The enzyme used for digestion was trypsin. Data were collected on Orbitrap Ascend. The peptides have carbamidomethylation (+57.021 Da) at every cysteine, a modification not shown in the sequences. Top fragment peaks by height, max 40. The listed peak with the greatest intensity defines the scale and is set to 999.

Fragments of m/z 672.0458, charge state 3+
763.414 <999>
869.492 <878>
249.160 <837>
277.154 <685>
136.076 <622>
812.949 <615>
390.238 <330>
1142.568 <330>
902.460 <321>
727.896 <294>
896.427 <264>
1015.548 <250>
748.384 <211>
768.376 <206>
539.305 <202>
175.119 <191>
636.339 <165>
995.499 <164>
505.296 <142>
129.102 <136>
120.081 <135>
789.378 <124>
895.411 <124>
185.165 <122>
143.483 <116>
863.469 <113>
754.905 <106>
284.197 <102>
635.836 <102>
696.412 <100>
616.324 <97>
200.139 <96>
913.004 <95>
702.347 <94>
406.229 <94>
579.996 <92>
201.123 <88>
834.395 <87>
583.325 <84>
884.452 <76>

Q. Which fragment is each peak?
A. y1+ 175.119, y5+ 539.305, y7+ 768.376, y8+ 896.427, y9+ 995.499, y10+ 1142.568, y11++ 635.836, y13++ 727.896, y14++ 763.414, y15++ 812.949, y16++ 869.492, y16+++ 579.996, b2+ 277.154, b3+ 390.238, y14-NH3++ 754.905, a2+ 249.160, AK internal 200.139, LVA internal 284.197, imm(F) 120.081, imm(Y) 136.076

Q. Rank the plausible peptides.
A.
- YLLVALAKFVQNDGGLHR (0.99)